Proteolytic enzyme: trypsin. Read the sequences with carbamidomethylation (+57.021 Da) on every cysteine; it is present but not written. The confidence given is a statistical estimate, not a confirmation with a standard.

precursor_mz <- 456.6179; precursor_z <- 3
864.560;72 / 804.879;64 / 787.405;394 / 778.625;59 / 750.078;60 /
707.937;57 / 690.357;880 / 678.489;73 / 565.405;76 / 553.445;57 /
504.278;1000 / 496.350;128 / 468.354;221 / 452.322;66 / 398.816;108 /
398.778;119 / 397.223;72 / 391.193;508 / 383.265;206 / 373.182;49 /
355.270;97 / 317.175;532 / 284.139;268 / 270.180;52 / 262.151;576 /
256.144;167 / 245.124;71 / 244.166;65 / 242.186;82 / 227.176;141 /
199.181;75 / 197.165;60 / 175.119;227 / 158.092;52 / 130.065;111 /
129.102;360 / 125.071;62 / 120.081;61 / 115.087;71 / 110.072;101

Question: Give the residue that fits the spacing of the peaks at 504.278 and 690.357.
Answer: A gap of 186.079 fits tryptophan (W), residue mass 186.079.

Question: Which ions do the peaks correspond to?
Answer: 175.12 is y1 +R | 262.15 is y2 +S | 391.19 is y3 +E | 504.28 is y4 +L | 690.36 is y5 +W | 787.41 is y6 +P | 242.19 is b2 +LK | 355.27 is b3 +L | 468.35 is b4 +L | 678.49 is b6 +LP | 158.09 is y1-NH3 | 245.12 is y2-NH3 | 373.18 is y3-H2O | 199.18 is internal LL-CO | 227.18 is internal LL | 256.14 is internal PW-CO | 284.14 is internal PW | 397.22 is internal LPW

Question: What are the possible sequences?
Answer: LKLLLPWLESR (98%)

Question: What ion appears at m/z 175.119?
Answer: The peak at m/z 175.119 is y1: the last residue (R), charge 1+.

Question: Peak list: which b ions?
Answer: b2, b3, b4 and b6.

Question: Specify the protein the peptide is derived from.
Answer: Clathrin heavy chain (A0A3Q0KQD5), residues 856 to 866.

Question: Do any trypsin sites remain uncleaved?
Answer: Yes; the enzyme missed 1, after K2.